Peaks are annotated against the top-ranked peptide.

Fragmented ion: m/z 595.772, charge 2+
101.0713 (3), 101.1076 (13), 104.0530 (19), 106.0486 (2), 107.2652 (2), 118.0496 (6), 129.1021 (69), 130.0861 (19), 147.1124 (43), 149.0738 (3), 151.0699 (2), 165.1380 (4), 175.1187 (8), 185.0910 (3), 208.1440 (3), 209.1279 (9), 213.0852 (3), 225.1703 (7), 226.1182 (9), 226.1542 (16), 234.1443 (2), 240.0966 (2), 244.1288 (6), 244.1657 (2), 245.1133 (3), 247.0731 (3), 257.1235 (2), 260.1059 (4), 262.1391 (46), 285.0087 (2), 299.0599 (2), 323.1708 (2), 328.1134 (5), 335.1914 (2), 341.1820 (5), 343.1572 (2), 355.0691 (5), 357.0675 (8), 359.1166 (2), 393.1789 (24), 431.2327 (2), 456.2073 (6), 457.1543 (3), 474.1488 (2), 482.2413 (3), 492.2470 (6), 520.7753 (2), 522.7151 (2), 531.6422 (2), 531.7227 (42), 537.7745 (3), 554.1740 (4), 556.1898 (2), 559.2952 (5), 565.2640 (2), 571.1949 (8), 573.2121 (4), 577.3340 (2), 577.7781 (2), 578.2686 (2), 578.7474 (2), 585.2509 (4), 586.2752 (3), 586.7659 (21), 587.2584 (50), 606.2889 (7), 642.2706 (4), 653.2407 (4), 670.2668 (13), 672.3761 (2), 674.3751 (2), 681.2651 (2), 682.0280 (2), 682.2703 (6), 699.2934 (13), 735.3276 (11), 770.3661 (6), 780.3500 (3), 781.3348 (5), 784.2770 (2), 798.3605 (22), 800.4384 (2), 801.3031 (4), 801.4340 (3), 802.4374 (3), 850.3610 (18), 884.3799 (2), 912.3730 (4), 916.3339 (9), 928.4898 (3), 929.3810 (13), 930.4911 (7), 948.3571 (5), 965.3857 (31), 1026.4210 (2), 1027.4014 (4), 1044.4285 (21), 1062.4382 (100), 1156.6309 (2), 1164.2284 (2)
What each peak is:
y1	147.1124
y2	262.1391
y3	393.1789
y4	492.2470
y5	606.2889
y6	735.3276
y7	850.3610
y8	965.3857
y9	1062.4382
y9²⁺	531.7227
b2	226.1542
b3	341.1820
b4	456.2073
b5	585.2509
b6	699.2934
b7	798.3605
b9	1044.4285
b9²⁺	522.7151
y1-H2O	129.1021
y1-NH3	130.0861
y2-H2O	244.1288
y2-NH3	245.1133
y8-NH3	948.3571
b2-H2O	208.1440
b2-NH3	209.1279
b3-H2O	323.1708
b6-NH3	682.2703
b7-H2O	780.3500
b7-NH3	781.3348
b8-NH3	912.3730
b9-H2O	1026.4210
b9-NH3	1027.4014
a1	101.1076
a7	770.3661
precursor-H2O²⁺	586.7659
precursor-NH3²⁺	587.2584
internal PD-CO	185.0910
internal PD	213.0852
internal MD	247.0731
internal PDD	328.1134
internal DEN	359.1166
internal PDDE	457.1543
internal DDEN	474.1488
internal PDDEN	571.1949
internal PDDENV	670.2668
Imm-M	104.0530
Leading candidate: KPDDENVMDK
ID confidence: near certain
Next best: none
Calculated monoisotopic mass: 1189.5285 Da | Share of listed intensity explained: 79% | Bonds covered: 9 of 9 | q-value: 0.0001 | Taxon: Marchantia polymorpha | Residues the ladder does not order: none

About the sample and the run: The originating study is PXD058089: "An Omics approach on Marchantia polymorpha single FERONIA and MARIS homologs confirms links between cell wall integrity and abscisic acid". The sample was taken from Marchantia polymorpha. Sample details: run type: fraction series; material: thallus with rhizoids; pooled conditions: Tak-1, Tak-2, Mpfer-1, Mpmri-1; extract: strong cation exchange fractionation; fraction: SCX fraction 5. The proteins had been digested by trypsin. Acquired on Q Exactive Plus with HCD.